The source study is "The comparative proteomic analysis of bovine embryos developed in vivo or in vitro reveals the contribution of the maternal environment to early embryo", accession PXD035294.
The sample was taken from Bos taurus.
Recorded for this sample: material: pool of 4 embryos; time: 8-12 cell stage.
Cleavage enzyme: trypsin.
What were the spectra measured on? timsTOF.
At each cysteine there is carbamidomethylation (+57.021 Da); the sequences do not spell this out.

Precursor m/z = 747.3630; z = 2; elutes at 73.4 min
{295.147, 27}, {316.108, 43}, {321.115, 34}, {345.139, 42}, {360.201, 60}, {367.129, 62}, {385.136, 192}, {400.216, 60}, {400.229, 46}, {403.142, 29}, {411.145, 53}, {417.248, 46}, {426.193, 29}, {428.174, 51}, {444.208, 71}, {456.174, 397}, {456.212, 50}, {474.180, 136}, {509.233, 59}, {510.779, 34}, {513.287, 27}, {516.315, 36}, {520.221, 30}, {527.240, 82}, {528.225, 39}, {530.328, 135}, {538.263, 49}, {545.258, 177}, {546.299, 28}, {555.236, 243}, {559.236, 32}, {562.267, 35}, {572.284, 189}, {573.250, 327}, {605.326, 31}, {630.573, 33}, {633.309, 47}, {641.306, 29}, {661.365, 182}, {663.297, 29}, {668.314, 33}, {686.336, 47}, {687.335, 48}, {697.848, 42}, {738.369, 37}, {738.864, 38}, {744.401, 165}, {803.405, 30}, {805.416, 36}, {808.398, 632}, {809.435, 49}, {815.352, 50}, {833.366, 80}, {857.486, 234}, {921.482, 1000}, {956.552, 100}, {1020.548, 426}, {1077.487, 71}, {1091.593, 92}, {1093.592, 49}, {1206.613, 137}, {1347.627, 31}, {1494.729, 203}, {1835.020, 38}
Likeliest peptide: EGTDAVIM(ox)MLQAAK
Estimated confidence: very high, 99%
Modified residues: oxidation on M8
Formula: C62H108N16O22S2
Monoisotopic mass: 1492.7266 Da
Precursor mass error: -10.1 ppm
Bonds covered: 9 of 13
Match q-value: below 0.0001
Protein match: Isoleucine--tRNA ligase, mitochondrial (IARS2, G3MWG4)
Protein positions: 438-451
Observed mass: 1492.711 Da
Residues whose order the peaks leave open: E1-T3, Q11-A13
Peak annotations:
{295.147, 27} <?>, {316.108, 43} <?>, {321.115, 34} <?>, {345.139, 42} <GTDA internal>, {360.201, 60} <?>, {367.129, 62} <?>, {385.136, 192} <b4-18>, {400.216, 60} <y4-17>, {400.229, 46} <?>, {403.142, 29} <b4>, {411.145, 53} <?>, {417.248, 46} <y4>, {426.193, 29} <?>, {428.174, 51} <?>, {444.208, 71} <?>, {456.174, 397} <b5-18>, {456.212, 50} <?>, {474.180, 136} <b5>, {509.233, 59} <?>, {510.779, 34} <y9^2>, {513.287, 27} <?>, {516.315, 36} <?>, {520.221, 30} <M(ox)MLQ internal>, {527.240, 82} <?>, {528.225, 39} <?>, {530.328, 135} <y5>, {538.263, 49} <?>, {545.258, 177} <?>, {546.299, 28} <y10^2>, {555.236, 243} <b6-18>, {559.236, 32} <?>, {562.267, 35} <?>, {572.284, 189} <?>, {573.250, 327} <b6>, {605.326, 31} <?>, {630.573, 33} <?>, {633.309, 47} <?>, {641.306, 29} <?>, {661.365, 182} <y6>, {663.297, 29} <?>, {668.314, 33} <b7-18>, {686.336, 47} <b7>, {687.335, 48} <?>, {697.848, 42} <?>, {738.369, 37} <precursor-18^2>, {738.864, 38} <precursor-17^2>, {744.401, 165} <y7-64>, {803.405, 30} <?>, {805.416, 36} <?>, {808.398, 632} <y7>, {809.435, 49} <?>, {815.352, 50} <b8-18>, {833.366, 80} <b8>, {857.486, 234} <y8-64>, {921.482, 1000} <y8>, {956.552, 100} <y9-64>, {1020.548, 426} <y9>, {1077.487, 71} <b10>, {1091.593, 92} <y10>, {1093.592, 49} <?>, {1206.613, 137} <y11>, {1347.627, 31} <b13>, {1494.729, 203} <?>, {1835.020, 38} <?>